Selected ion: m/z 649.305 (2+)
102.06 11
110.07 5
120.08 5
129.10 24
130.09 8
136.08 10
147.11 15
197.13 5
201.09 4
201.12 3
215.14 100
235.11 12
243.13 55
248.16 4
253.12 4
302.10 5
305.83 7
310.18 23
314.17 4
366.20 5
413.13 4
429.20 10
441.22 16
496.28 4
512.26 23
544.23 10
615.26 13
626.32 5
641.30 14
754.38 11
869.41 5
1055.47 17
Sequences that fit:
1) IEADDIEAMYK - very strong, 99%
Modified residues: none
Formula: C56H88N12O21S
Matched intensity: 83%
From protein: Ribosomal protein L5, putative (BN1205_011140, B9PV52)
Residues: 234-244
Organism: Toxoplasma gondii
Neutral mass: 1296.595 Da
Order not shown by the fragments: I1-E2
Fragment ions: 102.06: E immonium, 129.10: y1-H2O, 130.09: y1-NH3, 136.08: Y immonium, 147.11: y1, 201.09: int. EA, 215.14: a2, 243.13: b2, 302.10: int. ADD, 310.18: y2, 314.17: b3, 429.20: b4, 441.22: y3, 512.26: y4, 544.23: b5, 641.30: y5, 754.38: y6, 869.41: y7, 1055.47: y9

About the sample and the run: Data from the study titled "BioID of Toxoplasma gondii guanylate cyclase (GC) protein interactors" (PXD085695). The biological source of the sample is Toxoplasma gondii RH. Recorded for this sample: strain: RH; material: tachyzoites (purified from human foreskin fibroblasts); treatment: biotin 160 µM; time: 18 h; medium: D10 medium on human foreskin fibroblasts; extract: streptavidin pull-down of biotinylated proteins, on-bead trypsin digest. The protease here was trypsin. Mass spectrometer used: Q Exactive.